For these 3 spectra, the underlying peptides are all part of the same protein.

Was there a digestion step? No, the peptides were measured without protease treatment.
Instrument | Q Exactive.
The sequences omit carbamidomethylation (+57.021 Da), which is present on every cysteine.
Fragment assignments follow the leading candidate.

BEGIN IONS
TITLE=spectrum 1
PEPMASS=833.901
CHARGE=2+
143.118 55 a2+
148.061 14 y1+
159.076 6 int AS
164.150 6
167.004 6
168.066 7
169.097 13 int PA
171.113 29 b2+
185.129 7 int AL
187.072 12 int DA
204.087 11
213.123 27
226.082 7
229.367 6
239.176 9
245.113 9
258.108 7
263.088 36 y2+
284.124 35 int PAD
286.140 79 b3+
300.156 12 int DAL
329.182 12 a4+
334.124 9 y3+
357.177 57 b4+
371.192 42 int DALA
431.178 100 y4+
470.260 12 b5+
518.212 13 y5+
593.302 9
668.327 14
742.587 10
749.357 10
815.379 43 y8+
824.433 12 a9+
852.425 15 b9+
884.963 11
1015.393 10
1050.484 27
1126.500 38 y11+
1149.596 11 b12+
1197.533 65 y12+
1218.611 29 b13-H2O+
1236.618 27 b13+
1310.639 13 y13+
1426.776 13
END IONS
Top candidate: AVDALASSHPLSSPADE, near certain

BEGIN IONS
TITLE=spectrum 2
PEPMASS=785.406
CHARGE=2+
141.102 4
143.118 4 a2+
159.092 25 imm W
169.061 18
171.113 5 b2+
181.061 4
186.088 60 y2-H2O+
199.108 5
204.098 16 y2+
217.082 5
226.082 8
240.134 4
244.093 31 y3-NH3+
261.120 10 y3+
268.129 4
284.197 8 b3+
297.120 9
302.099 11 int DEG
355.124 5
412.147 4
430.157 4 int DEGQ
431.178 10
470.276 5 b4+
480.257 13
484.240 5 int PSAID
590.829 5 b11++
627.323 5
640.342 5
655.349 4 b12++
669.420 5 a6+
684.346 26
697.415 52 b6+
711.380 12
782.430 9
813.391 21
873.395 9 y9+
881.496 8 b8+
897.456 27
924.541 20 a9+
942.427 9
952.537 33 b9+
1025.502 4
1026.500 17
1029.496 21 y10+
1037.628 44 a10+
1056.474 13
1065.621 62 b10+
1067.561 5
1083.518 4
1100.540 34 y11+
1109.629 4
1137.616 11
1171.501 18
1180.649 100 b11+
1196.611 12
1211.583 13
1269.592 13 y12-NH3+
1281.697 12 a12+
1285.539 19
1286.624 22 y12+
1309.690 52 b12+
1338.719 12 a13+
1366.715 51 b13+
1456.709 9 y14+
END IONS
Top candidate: IGIWARPSAIDEGQG, near certain

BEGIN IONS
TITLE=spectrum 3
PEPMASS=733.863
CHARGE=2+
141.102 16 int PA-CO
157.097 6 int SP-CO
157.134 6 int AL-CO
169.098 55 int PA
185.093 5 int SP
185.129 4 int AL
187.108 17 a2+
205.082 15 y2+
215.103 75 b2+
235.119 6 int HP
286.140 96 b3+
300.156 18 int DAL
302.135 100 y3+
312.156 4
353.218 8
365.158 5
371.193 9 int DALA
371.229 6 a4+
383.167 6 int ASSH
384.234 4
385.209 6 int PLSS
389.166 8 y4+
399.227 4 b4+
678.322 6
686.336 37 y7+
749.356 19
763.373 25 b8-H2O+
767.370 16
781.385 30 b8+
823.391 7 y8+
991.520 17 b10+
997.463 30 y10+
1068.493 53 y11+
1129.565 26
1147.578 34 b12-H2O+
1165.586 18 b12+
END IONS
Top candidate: VDALASSHPLSSPAD, near certain

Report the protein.
Aminopeptidase N (Anpep, P97449, Mus musculus).

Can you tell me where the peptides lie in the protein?
IGIWARPSAIDEGQG (299-313), AVDALASSHPLSSPADE (444-460), VDALASSHPLSSPAD (445-459).

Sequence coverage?
32/966 residues (3%).